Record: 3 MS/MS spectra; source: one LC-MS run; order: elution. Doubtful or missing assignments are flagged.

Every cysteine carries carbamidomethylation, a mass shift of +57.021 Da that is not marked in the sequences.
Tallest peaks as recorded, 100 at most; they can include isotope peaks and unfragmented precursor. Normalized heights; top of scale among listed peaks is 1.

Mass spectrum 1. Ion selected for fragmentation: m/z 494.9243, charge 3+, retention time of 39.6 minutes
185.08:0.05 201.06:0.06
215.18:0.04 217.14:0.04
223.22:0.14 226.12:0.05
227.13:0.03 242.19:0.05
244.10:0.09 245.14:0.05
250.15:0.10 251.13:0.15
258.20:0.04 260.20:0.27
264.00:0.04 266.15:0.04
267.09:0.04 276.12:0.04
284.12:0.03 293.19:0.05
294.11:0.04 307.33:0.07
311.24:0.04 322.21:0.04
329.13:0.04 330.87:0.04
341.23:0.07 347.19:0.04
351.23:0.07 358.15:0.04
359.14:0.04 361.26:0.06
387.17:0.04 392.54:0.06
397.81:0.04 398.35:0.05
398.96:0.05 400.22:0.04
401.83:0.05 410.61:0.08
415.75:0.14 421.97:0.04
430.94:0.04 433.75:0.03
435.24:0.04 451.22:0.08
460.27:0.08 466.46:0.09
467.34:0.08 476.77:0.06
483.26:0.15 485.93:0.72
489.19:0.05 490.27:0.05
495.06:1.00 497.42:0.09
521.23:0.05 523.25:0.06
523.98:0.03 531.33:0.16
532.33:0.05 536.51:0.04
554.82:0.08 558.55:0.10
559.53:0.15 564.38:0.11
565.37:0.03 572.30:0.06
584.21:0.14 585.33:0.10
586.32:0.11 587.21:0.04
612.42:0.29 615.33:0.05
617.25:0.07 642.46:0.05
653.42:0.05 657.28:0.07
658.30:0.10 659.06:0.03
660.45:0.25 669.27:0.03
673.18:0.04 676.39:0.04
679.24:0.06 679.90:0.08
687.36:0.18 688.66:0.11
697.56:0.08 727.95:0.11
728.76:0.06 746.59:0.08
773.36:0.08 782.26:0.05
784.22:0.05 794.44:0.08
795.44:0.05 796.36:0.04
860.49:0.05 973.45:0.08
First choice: HISLLHEYN(+0.98)DIK
P(correct): 95%
Peak identities:
- 223.22: a_2
- 251.13: b_2
- 260.20: y_2
- 307.33: y_7^3+
- 351.23: b_6^2+
- 415.75: b_7^2+
- 451.22: b_4
- 460.27: y_7^2+
- 490.27: y_4
- 497.42: b_8^2+
- 554.82: b_9^2+
- 564.38: b_5
- 565.37: b_5 isotope
- 612.42: b_10^2+
- 617.25: y_10^2+
- 653.42: y_5
- 782.26: y_6

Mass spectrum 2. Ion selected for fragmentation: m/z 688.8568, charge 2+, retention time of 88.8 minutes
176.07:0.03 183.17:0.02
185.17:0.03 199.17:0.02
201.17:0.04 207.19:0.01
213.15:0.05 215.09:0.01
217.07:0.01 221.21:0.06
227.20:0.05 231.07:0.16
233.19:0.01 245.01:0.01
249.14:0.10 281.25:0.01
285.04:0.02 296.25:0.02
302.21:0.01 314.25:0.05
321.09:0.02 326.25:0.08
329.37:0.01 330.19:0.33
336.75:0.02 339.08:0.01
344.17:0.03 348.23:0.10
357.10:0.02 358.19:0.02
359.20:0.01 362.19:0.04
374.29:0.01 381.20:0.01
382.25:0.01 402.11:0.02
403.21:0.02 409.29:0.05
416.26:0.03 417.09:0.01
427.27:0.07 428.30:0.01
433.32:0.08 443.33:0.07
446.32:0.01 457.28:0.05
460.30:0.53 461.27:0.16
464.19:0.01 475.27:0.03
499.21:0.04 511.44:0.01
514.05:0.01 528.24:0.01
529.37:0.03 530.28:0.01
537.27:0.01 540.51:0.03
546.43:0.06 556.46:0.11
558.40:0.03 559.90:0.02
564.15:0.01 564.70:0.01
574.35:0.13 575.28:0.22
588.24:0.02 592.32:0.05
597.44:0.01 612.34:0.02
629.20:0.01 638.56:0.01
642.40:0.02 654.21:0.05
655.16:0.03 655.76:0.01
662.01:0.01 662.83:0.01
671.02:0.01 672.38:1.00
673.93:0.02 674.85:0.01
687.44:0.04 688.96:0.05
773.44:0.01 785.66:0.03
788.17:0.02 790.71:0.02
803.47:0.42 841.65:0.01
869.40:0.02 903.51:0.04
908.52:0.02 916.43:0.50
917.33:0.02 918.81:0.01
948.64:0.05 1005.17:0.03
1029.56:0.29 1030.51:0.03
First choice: FTVLLMPN(+0.98)GPMR
P(correct): 90%
Peak identities:
- 221.21: a_2
- 231.07: b_2-H2O
- 249.14: b_2
- 330.19: b_3-H2O
- 348.23: b_3
- 433.32: a_4
- 460.30: y_4
- 461.27: b_4
- 546.43: a_5
- 556.46: b_5-H2O
- 574.35: b_5
- 575.28: y_5
- 672.38: y_6
- 803.47: y_7
- 916.43: y_8
- 917.33: y_8 isotope
- 1029.56: y_9
- 1030.51: y_9 isotope

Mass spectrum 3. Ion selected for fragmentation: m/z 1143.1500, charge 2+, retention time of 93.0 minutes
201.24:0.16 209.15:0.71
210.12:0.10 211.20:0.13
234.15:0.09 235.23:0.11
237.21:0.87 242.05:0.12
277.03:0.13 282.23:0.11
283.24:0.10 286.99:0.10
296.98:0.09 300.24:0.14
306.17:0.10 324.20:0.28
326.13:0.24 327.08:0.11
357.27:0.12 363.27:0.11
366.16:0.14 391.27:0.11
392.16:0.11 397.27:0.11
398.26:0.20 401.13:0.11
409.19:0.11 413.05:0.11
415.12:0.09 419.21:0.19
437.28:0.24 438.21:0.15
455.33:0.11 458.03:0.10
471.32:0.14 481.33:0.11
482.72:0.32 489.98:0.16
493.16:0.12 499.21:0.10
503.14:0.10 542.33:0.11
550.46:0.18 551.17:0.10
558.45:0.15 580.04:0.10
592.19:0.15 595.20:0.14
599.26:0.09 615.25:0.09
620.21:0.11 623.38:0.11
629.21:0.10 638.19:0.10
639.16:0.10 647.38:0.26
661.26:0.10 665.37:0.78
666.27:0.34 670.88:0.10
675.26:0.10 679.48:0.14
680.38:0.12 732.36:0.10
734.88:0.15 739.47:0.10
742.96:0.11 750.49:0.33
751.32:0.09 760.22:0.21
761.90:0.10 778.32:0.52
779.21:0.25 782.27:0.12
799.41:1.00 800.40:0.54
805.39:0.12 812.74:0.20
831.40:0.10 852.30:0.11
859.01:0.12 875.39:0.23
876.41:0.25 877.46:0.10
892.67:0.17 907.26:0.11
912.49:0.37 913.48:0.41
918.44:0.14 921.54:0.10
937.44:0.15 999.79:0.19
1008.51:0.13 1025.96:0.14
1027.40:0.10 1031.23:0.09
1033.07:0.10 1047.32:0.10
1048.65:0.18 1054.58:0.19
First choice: HVSILDLPGDVLIIPQATLGGR selected as M+1
P(correct): 70%
Other possibilities: HVSILDLPGDVLIIPQ(+0.98)ATLGGR (confidence 5%); something unlisted (confidence 25%)
Either deamidation, or the instrument picked a heavier isotope.
Peak identities for the first candidate:
- 209.15: a_2
- 237.21: b_2
- 306.17: b_3-H2O
- 324.20: b_3
- 419.21: b_4-H2O
- 437.28: b_4
- 550.46: b_5
- 647.38: b_6-H2O
- 665.37: b_6
- 666.27: b_6 isotope
- 750.49: a_7
- 778.32: b_7
- 779.21: b_7 isotope
- 799.41: y_8
- 800.40: y_8 isotope
- 875.39: b_8
- 912.49: y_9

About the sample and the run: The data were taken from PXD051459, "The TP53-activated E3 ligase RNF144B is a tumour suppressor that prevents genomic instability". The sample was sourced from Mus musculus. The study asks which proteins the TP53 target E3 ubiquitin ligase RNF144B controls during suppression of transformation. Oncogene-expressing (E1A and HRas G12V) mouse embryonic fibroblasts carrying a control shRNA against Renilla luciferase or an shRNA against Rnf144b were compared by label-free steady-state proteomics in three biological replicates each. Experimental condition: material: oncogene-expressing (E1A, HRas G12V) mouse embryonic fibroblasts; genotype: control shRNA (Renilla); medium: DMEM with 10% FBS. Peptides were produced with trypsin as the protease. MS2 spectra: HCD, acquired on Orbitrap Eclipse. Fragment m/z values are accurate only to about 0.5.